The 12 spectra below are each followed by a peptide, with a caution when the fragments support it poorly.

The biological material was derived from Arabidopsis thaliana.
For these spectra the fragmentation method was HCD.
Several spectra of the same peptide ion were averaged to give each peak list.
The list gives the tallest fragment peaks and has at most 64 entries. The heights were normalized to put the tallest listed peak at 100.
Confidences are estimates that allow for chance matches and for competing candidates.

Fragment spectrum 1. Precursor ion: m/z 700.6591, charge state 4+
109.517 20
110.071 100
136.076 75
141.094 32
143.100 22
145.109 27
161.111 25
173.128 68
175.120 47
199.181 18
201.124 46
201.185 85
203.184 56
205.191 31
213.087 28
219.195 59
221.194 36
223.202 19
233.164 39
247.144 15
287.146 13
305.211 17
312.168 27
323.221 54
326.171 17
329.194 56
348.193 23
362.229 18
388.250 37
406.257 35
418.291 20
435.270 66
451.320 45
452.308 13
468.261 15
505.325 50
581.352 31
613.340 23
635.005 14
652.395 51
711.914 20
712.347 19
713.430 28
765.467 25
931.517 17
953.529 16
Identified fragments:
mz,ion
175.120,y1 +R
329.194,y3 +PG
435.270,y8++
711.914,y13++
406.257,b1 +(itraq8)-T
505.325,b2 +V
652.395,b3 +F
765.467,b4 +I
312.168,y3-NH3
468.261,y4-NH3
581.352,y5-NH3
326.171,PDI internal
305.211,intact tag
Possible peptides: {"(itraq8)-TVFIIGATNRPDIIDSALLRPGR": "probable"}
Share of listed intensity explained: 29%

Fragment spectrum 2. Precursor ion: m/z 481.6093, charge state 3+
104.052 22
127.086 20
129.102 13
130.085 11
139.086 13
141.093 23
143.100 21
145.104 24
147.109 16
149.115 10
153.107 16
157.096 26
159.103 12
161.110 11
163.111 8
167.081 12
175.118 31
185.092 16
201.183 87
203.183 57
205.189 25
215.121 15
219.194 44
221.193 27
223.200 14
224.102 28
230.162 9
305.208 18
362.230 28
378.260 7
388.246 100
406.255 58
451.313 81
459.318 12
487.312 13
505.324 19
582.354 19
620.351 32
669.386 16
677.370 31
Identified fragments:
mz,ion
451.313,y1 +K(itraq8)
582.354,y2 +M
669.386,y3 +S
406.255,b1 +(itraq8)-T
505.324,b2 +V
620.351,b3 +D
677.370,b4 +G
487.312,b2-H2O
378.260,a1
104.052,immonium M
305.208,intact tag
Possible peptides: {"(itraq8)-TVDGPSMK(itraq8)": "secure"}
Share of listed intensity explained: 30%

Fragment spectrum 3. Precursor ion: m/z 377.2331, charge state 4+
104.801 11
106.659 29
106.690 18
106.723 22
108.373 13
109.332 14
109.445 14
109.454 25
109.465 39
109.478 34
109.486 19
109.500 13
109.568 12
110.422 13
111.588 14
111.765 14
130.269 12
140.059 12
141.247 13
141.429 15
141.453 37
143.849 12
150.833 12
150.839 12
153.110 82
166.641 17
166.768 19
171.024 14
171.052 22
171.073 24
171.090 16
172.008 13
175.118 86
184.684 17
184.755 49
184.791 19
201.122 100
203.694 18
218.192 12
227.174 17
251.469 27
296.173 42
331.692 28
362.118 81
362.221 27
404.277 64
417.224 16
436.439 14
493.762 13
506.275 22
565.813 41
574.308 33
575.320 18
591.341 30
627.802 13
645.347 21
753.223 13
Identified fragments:
mz,ion
175.118,y1 +R
591.341,y4 +PYR
296.173,y4++
331.692,y5++ +A
404.277,b1 +(itraq8)-V
574.308,y4-NH3
645.347,y5-NH3
493.762,y8-NH3++
417.224,PYR internal
575.320,y4-NH3 M+1
Possible peptides: {"(itraq8)-VVDLLAPYRR": "probable"}
Share of listed intensity explained: 24%
From protein: ATP synthase subunit beta, chloroplastic (atpB, P19366)

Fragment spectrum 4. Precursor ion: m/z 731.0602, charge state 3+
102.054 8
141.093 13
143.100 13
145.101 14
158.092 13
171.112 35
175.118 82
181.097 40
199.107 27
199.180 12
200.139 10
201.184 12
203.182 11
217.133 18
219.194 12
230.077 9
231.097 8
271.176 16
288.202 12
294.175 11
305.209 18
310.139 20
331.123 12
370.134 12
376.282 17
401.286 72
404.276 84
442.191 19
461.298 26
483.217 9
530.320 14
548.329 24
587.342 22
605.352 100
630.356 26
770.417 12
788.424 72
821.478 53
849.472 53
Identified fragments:
mz,ion
175.118,y1 +R
288.202,y2 +L
401.286,y3 +L
630.356,y6 +GGD
788.424,y8 +GT
404.276,b1 +(itraq8)-V
461.298,b2 +G
548.329,b3 +S
605.352,b4 +G
849.472,b6 +PF
158.092,y1-NH3
271.176,y2-NH3
770.417,y8-H2O
530.320,b3-H2O
587.342,b4-H2O
376.282,a1
821.478,a6
171.112,LG internal
181.097,PT-H2O internal
199.107,PT internal
230.077,GGD internal
231.097,TE internal
331.123,TGGD internal
442.191,PTEN internal
102.054,immonium E
305.209,intact tag
Possible peptides: {"(itraq8)-VGSGPFPTENLGTGGDLLR": "secure"}
Share of listed intensity explained: 84%
From protein: Adenylosuccinate synthetase, chloroplastic (PURA, Q96529)

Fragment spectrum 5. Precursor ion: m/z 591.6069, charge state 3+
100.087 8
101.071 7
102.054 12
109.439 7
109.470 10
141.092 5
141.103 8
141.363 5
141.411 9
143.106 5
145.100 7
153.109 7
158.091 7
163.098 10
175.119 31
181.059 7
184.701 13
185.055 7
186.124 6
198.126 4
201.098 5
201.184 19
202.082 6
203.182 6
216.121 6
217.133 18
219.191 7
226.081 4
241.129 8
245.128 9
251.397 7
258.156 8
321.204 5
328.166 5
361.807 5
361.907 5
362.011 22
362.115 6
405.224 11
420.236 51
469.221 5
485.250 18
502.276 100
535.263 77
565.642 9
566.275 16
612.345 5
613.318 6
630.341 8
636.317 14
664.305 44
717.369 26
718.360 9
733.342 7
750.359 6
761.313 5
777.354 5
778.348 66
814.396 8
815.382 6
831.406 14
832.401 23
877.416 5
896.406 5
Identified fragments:
mz,ion
175.119,y1 +R
469.221,y3 +FM(ox)
566.275,y4 +P
420.236,b1 +(itraq8)-D
535.263,b2 +D
664.305,b3 +E
778.348,b4 +N
877.416,b5 +V
158.091,y1-NH3
258.156,y2-CH4SO
405.224,y3-CH4SO
502.276,y4-CH4SO
832.401,y7-CH4SO
636.317,a3
750.359,a4
328.166,NVN internal
102.054,immonium E
Possible peptides: {"(itraq8)-DDENVNSQ(deam)PFM(ox)R": "uncertain", "(itraq8)-DDENVN(deam)SQPFM(ox)R": "uncertain"}
These differ only in where the modification sits.

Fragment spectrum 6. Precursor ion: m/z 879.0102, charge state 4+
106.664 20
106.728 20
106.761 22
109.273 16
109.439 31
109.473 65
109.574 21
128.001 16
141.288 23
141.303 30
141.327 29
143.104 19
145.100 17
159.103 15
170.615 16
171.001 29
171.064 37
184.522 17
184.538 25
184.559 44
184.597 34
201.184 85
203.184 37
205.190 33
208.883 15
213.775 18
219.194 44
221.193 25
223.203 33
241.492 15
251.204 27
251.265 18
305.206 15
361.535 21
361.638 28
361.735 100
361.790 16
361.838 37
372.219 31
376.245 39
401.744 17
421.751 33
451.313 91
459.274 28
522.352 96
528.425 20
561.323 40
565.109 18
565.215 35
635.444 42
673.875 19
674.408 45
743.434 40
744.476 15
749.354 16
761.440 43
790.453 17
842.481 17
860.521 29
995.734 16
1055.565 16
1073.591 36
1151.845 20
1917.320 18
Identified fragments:
mz,ion
451.313,y1 +K(itraq8)
522.352,y2 +A
635.444,y3 +L
376.245,b1 +(itraq8)-A
561.323,b3 +QG
674.408,b4 +L
761.440,b5 +S
860.521,b6 +V
743.434,b5-H2O
842.481,b6-H2O
1073.591,b9-H2O
790.453,EDK(itraq8)L internal
305.206,intact tag
Possible peptides: {"(itraq8)-AQGLSVGSSLVEEDK(itraq8)LELATELLAK(itraq8)": "probable"}
Share of listed intensity explained: 28%
From protein: Phosphoglycerate kinase 1, chloroplastic (PGK1, Q9LD57)

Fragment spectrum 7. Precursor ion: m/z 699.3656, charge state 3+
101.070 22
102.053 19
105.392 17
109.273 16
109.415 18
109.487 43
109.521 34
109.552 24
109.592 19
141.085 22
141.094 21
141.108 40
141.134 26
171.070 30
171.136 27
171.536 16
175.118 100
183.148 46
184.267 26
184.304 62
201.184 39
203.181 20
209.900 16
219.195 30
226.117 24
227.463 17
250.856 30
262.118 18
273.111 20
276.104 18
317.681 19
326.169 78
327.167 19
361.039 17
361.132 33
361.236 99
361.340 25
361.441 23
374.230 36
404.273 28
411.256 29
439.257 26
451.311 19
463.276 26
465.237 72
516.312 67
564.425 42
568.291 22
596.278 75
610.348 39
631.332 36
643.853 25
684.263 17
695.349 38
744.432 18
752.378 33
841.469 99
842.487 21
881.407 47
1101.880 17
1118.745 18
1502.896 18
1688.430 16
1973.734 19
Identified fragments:
mz,ion
175.118,y1 +R
516.312,y4 +IID
631.332,y5 +D
744.432,y6 +L
841.469,y7 +P
465.237,b1 +(itraq8)-C(cam)
596.278,b2 +M
695.349,b3 +V
752.378,b4 +G
881.407,b5 +E
273.111,y2-NH3
568.291,a2
326.169,PLD internal
439.257,LPLD internal
102.053,immonium E
327.167,PLD internal M+1
842.487,y7 M+1
Possible peptides: {"(itraq8)-C(cam)MVGEFNLPLDIIDR": "secure"}
Share of listed intensity explained: 38%
From protein: Geranylgeranyl diphosphate reductase, chloroplastic (CHLP, Q9CA67)

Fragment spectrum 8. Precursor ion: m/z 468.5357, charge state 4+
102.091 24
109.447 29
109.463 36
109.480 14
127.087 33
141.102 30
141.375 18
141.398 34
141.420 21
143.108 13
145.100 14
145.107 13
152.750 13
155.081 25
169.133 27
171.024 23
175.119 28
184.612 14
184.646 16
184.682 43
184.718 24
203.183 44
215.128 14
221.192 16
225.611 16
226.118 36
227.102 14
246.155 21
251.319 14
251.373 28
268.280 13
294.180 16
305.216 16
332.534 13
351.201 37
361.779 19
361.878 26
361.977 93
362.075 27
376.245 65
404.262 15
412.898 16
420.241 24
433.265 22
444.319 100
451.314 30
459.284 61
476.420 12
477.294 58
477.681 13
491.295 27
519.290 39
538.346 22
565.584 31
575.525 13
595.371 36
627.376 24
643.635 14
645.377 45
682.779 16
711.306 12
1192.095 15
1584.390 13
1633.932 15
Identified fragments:
mz,ion
451.314,y1 +K(itraq8)
538.346,y2 +S
595.371,y3 +G
376.245,b1 +(itraq8)-A
477.294,b2 +T
645.377,b4 +PA
459.284,b2-H2O
627.376,b4-H2O
226.118,GPA internal
294.180,PPV internal
351.201,PPVG internal
519.290,PAPPVG internal
Possible peptides: {"(itraq8)-ATPAPPVGPALGSK(itraq8)": "probable"}
Share of listed intensity explained: 28%
From protein: Large ribosomal subunit protein uL11c (RPL11, Q9MAP3)

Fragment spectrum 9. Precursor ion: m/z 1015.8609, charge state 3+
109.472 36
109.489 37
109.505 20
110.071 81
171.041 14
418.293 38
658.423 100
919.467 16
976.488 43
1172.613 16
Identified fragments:
mz,ion
658.423,y6
418.293,b1 +(itraq8)-I
919.467,b5
976.488,b6 +G
1172.613,b8-H2O
110.071,immonium H
Possible peptides: {"(itraq8)-IENEEGLTHFDEILQEADGIILSR": "uncertain"}

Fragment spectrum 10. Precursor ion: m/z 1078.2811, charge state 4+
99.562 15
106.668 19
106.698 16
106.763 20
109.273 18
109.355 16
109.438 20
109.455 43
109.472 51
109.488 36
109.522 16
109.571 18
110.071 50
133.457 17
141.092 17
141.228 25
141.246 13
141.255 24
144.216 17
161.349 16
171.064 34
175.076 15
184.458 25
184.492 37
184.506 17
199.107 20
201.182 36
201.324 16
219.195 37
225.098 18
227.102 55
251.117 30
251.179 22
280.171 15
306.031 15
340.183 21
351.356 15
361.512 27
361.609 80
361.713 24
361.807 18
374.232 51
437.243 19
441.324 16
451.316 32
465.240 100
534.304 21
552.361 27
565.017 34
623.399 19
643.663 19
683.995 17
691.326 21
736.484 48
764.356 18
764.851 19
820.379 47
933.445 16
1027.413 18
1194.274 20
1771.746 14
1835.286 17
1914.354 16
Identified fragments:
mz,ion
451.316,y1 +K(itraq8)
552.361,y2 +T
623.399,y3 +A
736.484,y4 +L
465.240,b1 +(itraq8)-C(cam)
691.326,b3 +PE
820.379,b4 +E
437.243,a1
534.304,a2
340.183,PEL internal
110.071,immonium H
Possible peptides: {"(itraq8)-C(cam)PEEIGAGDQGHMFGYATDETPELMPLSHVLATK(itraq8)": "uncertain"}

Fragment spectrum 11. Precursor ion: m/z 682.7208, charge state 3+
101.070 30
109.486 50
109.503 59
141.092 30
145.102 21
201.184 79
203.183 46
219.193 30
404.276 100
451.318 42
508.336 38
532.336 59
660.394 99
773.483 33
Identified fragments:
mz,ion
451.318,y1 +K(itraq8)
508.336,y2 +G
404.276,b1 +(itraq8)-V
532.336,b2 +Q
660.394,b3 +Q
773.483,b4 +L
101.070,immonium Q
Possible peptides: {"(itraq8)-VQQLLQDFFN(deam)GK(itraq8)": "probable", "(itraq8)-VQQLLQ(deam)DFFNGK(itraq8)": "outside chance"}
These differ only in where the modification sits.
Share of listed intensity explained: 56%

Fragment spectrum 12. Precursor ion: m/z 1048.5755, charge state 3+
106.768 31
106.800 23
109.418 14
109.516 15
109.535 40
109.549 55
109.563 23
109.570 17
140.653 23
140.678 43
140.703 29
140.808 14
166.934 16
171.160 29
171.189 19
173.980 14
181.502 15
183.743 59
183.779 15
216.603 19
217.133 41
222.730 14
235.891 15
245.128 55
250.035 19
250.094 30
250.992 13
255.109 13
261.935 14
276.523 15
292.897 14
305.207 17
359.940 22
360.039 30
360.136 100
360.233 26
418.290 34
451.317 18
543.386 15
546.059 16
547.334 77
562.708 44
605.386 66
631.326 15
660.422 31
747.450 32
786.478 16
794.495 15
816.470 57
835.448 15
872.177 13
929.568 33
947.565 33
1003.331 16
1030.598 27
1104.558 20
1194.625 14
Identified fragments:
mz,ion
451.317,y1 +K(itraq8)
605.386,y3 +GP
418.290,b1 +(itraq8)-I
547.334,b2 +E
660.422,b3 +L
747.450,b4 +S
947.565,b6 +SL
816.470,b5-H2O
929.568,b6-H2O
1030.598,b7-H2O
305.207,intact tag
Possible peptides: {"(itraq8)-IELSSLTQTNMSLPFITATADGPK(itraq8)": "probable"}
Share of listed intensity explained: 27%